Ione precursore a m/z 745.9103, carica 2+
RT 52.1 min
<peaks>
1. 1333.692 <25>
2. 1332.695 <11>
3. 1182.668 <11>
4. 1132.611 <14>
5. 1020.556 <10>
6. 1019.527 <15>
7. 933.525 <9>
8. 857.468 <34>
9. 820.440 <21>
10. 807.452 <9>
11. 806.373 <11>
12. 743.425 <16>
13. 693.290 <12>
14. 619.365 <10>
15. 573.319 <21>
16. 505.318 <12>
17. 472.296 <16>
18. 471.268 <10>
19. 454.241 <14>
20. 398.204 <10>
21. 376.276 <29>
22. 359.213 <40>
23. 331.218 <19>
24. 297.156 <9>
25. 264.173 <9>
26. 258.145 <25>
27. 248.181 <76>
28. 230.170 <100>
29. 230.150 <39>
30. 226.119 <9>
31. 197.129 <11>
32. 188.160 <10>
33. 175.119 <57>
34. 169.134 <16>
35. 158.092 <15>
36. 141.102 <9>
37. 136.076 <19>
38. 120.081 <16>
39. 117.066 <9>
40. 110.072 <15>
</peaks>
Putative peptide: [TMT6plex]-EIFSNLSPAQR [firm, 99%]
Modified residues: a TMT 6/10/11-plex tag on the N-terminus; Chemical formula: C63[13C]4H108N17[15N]O20; Calculated monoisotopic mass: 1489.8092 Da; Backbone bonds with an ion: 7 of 10; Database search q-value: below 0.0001; From protein: Acetyl-coenzyme A carboxylase carboxyl transferase subunit alpha (accA, Q54766); Neutral mass: 1489.806 Da
Assignments: intact tag 230.17; y1 175.12; b1 359.21; b5 820.44; a1 331.22; immonium F 120.08; b2 472.30; y1-17 158.09; y9 1019.53; y10 1132.61; y4-17 454.24; b7 1020.56; b3 619.37; y4 471.27; PAQ internal 297.16; b6 933.53

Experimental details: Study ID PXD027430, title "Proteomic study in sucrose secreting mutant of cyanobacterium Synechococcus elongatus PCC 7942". Organism of origin: Synechococcus elongatus PCC 7942 = FACHB-805. The sample: strain: PCC 7942. enzyme=trypsin. Instrument = Q Exactive HF.